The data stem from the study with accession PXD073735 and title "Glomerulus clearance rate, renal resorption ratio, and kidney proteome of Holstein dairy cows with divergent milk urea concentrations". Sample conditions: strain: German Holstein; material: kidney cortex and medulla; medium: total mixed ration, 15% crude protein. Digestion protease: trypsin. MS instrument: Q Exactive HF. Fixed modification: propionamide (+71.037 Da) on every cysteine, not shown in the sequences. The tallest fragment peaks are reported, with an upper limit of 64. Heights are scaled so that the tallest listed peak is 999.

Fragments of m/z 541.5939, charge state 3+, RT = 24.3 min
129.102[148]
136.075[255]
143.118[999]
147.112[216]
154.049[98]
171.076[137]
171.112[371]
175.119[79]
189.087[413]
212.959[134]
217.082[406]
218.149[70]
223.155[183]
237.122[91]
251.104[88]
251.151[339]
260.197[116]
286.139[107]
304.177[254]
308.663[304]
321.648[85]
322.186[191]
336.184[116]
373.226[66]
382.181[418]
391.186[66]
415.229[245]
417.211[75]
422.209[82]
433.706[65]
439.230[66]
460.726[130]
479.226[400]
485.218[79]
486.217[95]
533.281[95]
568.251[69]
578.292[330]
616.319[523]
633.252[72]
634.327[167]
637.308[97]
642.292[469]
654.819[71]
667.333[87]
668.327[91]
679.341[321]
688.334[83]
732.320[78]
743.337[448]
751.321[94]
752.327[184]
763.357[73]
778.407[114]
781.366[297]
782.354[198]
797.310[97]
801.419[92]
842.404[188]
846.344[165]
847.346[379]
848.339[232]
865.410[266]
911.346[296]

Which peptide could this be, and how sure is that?
- HLAPGGTM[+15.9949]VTYGGM[+15.9949]AK: 99%

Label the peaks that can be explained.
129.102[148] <y1-H2O>
136.075[255] <Imm-Y>
143.118[999] <?>
147.112[216] <y1>
154.049[98] <?>
171.076[137] <?>
171.112[371] <?>
175.119[79] <?>
189.087[413] <?>
212.959[134] <?>
217.082[406] <?>
218.149[70] <y2>
223.155[183] <a2>
237.122[91] <?>
251.104[88] <?>
251.151[339] <b2>
260.197[116] <?>
286.139[107] <?>
304.177[254] <b3-H2O>
308.663[304] <b7-H2O++>
321.648[85] <y6++>
322.186[191] <b3>
336.184[116] <?>
373.226[66] <?>
382.181[418] <b8-H2O++>
391.186[66] <b8++>
415.229[245] <y5-CH4SO>
417.211[75] <?>
422.209[82] <y4>
433.706[65] <?>
439.230[66] <?>
460.726[130] <?>
479.226[400] <y5>
485.218[79] <?>
486.217[95] <y9-H2O++>
533.281[95] <b6>
568.251[69] <?>
578.292[330] <y6-CH4SO>
616.319[523] <b7-H2O>
633.252[72] <?>
634.327[167] <b7>
637.308[97] <?>
642.292[469] <y6>
654.819[71] <?>
667.333[87] <?>
668.327[91] <?>
679.341[321] <y7-CH4SO>
688.334[83] <?>
732.320[78] <?>
743.337[448] <y7>
751.321[94] <?>
752.327[184] <?>
763.357[73] <b8-H2O>
778.407[114] <y8-CH4SO>
781.366[297] <b8>
782.354[198] <?>
797.310[97] <?>
801.419[92] <?>
842.404[188] <y8>
846.344[165] <?>
847.346[379] <?>
848.339[232] <?>
865.410[266] <?>
911.346[296] <?>

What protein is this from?
Enoyl-[acyl-carrier-protein] reductase, mitochondrial (MECR, Q7YS70), residues 275 to 290.

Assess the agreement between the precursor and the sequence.
Using the theoretical m/z of 541.5937, one obtains an error of +0.4 ppm.